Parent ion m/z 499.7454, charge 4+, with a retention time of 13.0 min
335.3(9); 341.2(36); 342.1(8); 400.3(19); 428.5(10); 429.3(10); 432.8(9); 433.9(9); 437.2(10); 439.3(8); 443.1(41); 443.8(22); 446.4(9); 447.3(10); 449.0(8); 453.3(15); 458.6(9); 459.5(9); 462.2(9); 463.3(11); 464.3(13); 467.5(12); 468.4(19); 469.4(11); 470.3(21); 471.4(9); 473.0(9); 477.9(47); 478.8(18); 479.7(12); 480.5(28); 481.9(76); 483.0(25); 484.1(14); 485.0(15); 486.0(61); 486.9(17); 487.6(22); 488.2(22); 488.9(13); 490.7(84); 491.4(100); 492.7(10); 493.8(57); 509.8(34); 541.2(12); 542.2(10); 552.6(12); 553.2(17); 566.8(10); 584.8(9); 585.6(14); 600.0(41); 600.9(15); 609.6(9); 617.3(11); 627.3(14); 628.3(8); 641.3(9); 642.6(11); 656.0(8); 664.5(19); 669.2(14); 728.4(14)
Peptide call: RHLATHAEPGQEQAEPPQ
How sure: high, 99%
Lower-ranked matches: none in contention
Elemental formula: C84H130N28O29; Calculated mass: 1994.9559 Da; Backbone bonds with an ion: 5 of 17; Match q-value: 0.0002; Termini: one end was not made by the enzyme; Residues the ladder does not order: R1-Q11, P16-Q18
Peaks accounted for: 341.2 y3 | 470.3 y4 | 541.2 y5 | 669.2 y6 | 600.0 b11 2+ | 664.5 b12 2+ | 728.4 b13 2+ | 486.0 b13 3+ | 509.8 b14 3+

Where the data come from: Experimental condition: run type: standard; material: synthetic tryptic peptide pool. The peptide ions were fragmented by CID; the mass spectrometer was Orbitrap Fusion ETD. Expect fragment mass errors of up to 0.5 m/z. Sample: chemically synthesised peptides.